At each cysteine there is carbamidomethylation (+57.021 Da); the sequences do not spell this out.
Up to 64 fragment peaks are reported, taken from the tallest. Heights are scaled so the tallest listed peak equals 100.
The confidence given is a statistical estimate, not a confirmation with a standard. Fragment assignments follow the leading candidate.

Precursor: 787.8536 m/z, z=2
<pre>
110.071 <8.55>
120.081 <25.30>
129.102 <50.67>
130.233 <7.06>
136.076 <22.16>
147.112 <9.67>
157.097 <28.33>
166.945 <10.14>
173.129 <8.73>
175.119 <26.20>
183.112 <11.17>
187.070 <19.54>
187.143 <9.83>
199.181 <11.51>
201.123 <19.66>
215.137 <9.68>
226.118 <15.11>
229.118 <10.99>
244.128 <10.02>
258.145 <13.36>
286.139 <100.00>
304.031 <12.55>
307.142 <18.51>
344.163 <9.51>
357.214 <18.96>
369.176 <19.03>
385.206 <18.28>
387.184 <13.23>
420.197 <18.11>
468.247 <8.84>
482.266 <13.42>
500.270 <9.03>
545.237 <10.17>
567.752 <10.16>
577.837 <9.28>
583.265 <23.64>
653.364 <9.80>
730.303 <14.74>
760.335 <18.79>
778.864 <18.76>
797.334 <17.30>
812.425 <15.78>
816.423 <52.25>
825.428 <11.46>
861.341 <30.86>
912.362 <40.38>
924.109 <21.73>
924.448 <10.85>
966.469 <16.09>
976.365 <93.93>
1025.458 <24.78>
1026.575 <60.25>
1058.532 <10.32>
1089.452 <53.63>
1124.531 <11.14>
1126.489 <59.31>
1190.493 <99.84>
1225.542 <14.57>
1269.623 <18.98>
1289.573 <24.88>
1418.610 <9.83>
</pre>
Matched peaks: no assignments
Match: none found
Neutral mass: 1573.693 Da

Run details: Digestion was done with trypsin. The instrument in this experiment was Q Exactive HF; ions were fragmented by HCD.